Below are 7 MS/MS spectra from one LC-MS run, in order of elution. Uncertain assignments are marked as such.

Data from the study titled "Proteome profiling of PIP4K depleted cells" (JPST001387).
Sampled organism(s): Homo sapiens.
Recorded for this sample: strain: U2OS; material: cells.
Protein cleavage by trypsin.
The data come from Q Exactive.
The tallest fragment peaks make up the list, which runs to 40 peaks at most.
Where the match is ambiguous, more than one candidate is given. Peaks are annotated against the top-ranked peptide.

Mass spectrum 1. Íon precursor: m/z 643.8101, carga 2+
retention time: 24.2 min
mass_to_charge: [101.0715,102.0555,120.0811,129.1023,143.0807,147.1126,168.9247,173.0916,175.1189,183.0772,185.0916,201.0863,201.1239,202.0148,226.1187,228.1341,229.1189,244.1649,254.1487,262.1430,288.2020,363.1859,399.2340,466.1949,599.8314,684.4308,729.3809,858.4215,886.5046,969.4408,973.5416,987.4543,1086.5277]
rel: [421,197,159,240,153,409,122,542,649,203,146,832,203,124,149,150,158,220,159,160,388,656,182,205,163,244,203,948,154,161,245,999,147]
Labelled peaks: y1 +K 147.1126, y2 +D 262.1430, y3 +T 363.1859, y7 729.3809, y8 +E 858.4215, y9 +E 987.4543, y10 +V 1086.5277, b2 +EA 201.0863, y1-H2O 129.1023, y9-H2O 969.4408, b2-H2O 183.0772, a1 102.0555, a2 173.0916, VE-CO internal 201.1239, VE internal 229.1189
Plausible peptides:
  EAVEEN(-nh3)GVITDK (prob. 70%)

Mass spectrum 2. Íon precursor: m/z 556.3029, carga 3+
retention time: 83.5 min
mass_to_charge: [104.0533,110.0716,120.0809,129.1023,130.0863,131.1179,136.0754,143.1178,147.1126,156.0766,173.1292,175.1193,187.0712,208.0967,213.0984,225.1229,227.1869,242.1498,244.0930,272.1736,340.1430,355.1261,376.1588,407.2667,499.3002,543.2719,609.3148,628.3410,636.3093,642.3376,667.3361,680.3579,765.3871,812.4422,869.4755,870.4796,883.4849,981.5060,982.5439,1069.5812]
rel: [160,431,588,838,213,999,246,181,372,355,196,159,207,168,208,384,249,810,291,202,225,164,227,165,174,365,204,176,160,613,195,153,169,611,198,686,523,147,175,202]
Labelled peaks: y1 +K 147.1126, y5 543.2719, y6 +V 642.3376, y8 +GI 812.4422, y9 +A 883.4849, y10 +V 982.5439, y11 +S 1069.5812, b2 +LQ 242.1498, y1-H2O 129.1023, y1-NH3 130.0863, b2-NH3 225.1229, b7-H2O 667.3361, GEG internal 244.0930, VCH internal 340.1430, Imm-H 110.0716
Plausible peptides:
  LQGEGLSVAGIVCHVGK (prob. 99%)

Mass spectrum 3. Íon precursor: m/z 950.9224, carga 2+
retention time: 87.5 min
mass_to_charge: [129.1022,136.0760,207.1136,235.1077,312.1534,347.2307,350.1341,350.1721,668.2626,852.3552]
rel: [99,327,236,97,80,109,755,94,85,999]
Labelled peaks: no ion series assigned
Plausible peptides: no peptide assigned

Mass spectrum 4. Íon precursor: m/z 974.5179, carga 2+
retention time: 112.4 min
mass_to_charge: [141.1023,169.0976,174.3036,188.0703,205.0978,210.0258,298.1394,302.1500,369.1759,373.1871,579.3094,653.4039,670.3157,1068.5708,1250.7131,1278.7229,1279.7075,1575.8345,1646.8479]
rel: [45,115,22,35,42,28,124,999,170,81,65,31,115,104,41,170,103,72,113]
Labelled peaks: y1 +W 205.0978, y2 +P 302.1500, y3 +A 373.1871, y6 +PAE 670.3157, b6 653.4039, b10 1068.5708, b12 +PL 1278.7229, b15 +PAE 1575.8345, y16-NH3 1646.8479, a12 1250.7131, PA-CO internal 141.1023, PA internal 169.0976, PAE internal 298.1394, PAEA internal 369.1759, PLPAEA internal 579.3094
Plausible peptides:
  RQLAALGQTEPLPAEAPW (prob. 90%)

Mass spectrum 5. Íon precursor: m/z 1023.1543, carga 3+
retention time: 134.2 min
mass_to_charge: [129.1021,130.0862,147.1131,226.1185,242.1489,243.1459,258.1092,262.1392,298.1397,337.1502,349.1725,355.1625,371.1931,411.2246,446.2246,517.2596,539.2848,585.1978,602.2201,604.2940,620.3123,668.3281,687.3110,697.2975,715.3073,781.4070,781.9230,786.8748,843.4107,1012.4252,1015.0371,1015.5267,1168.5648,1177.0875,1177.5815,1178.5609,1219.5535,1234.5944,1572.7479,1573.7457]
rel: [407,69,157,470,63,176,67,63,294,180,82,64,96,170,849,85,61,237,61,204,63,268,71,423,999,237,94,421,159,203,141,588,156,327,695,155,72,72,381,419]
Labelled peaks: y1 +K 147.1131, y2 +D 262.1392, y3 +S 349.1725, y4 +P 446.2246, y5 +A 517.2596, y6 +S 604.2940, y14 1572.7479, y14 2+ 786.8748, y15 2+ +L 843.4107, y21 2+ 1177.0875, b5 602.2201, b6 +L 715.3073, b9 +PAE 1012.4252, y1-H2O 129.1021, y1-NH3 130.0862, y21-NH3 2+ 1168.5648, b5-NH3 585.1978, b6-H2O 697.2975, a6 687.3110, N(-nh3)K internal 226.1185, LQ internal 242.1489, QE internal 258.1092, PAE internal 298.1397, EN(-nh3)K-H2O internal 337.1502, EN(-nh3)K internal 355.1625, ELQ internal 371.1931, LPAE internal 411.2246, PAELQ internal 539.2848, PGLSHQ internal 620.3123, PAELQE internal 668.3281, y21 2+ isotope 1177.5815, y14 isotope 1573.7457
Plausible peptides:
  C(cam)SEN(-nh3)KLPAELQELPGLSHQYWSAPSDK (prob. 35%)

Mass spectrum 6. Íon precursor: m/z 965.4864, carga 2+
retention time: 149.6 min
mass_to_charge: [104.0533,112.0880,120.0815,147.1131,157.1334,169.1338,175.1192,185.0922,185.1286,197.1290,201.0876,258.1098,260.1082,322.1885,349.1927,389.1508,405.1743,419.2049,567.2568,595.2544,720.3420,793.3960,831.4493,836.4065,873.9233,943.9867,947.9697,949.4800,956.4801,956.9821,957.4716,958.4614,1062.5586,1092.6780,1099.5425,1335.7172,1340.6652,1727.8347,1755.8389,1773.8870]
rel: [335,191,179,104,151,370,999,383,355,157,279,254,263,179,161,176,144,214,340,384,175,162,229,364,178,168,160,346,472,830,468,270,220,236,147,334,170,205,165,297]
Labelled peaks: y1 +R 175.1192, y2 +F 322.1885, y8 831.4493, y12 1335.7172, b2 +LA 185.1286, b5 +MQE(na) 595.2544, b9 1099.5425, y3-NH3 419.2049, y15-H2O 1727.8347, a2 157.1334, a5 567.2568, prec-H2O 2+ 956.4801, prec-NH3 2+ 956.9821, PV-CO internal 169.1338, PV internal 197.1290, MQ internal 260.1082, Imm-M 104.0533, Imm-R-NH3 112.0880, Imm-F 120.0815
Plausible peptides:
  LAMQEFMILPVGAANFR with a sodium ion in place of a proton (+21.982 Da) (unlocalised) (prob. 40%)

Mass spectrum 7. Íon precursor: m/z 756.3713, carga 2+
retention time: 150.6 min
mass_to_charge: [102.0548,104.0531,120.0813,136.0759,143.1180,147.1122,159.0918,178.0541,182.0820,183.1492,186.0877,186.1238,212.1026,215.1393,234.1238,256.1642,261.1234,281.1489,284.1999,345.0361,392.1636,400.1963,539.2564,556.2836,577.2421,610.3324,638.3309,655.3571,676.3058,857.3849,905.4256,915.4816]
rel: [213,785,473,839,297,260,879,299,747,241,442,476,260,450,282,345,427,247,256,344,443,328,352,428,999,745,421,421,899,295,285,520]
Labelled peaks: y1 +Y 182.0820, y2 +V 281.1489, y7 857.3849, b3 +VGV 256.1642, b5 +WN 556.2836, b6 +V 655.3571, b8 +PY 915.4816, b5-NH3 539.2564, b6-NH3 638.3309, AN internal 186.0877, PY internal 261.1234, PYM internal 392.1636, VWN internal 400.1963, PYMAN internal 577.2421, Imm-M 104.0531, Imm-Y 136.0759, Imm-W 159.0918
Plausible peptides:
  VGVWNVPYMANVY (prob. 99%)